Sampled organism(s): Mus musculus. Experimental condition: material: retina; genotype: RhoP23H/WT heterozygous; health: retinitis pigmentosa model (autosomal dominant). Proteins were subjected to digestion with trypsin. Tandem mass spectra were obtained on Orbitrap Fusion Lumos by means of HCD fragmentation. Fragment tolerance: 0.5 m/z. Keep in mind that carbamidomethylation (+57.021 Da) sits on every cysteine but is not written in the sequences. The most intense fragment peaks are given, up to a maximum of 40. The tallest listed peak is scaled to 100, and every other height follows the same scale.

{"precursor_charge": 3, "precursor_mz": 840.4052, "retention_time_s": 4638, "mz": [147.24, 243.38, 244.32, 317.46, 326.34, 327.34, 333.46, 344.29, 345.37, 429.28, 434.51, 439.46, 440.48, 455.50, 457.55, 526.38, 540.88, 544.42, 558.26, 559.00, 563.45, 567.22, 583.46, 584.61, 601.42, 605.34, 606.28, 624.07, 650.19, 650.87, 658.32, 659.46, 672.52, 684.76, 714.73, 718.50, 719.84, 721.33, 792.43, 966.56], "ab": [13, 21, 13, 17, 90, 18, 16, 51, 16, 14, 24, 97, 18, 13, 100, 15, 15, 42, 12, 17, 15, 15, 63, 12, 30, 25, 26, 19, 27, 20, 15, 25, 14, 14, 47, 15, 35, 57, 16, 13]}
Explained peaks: 606.28 (b(12)++), 147.24 (y(1))
Top hit: EGDEVVSINGNPCADLTYPEVIK (uncertain)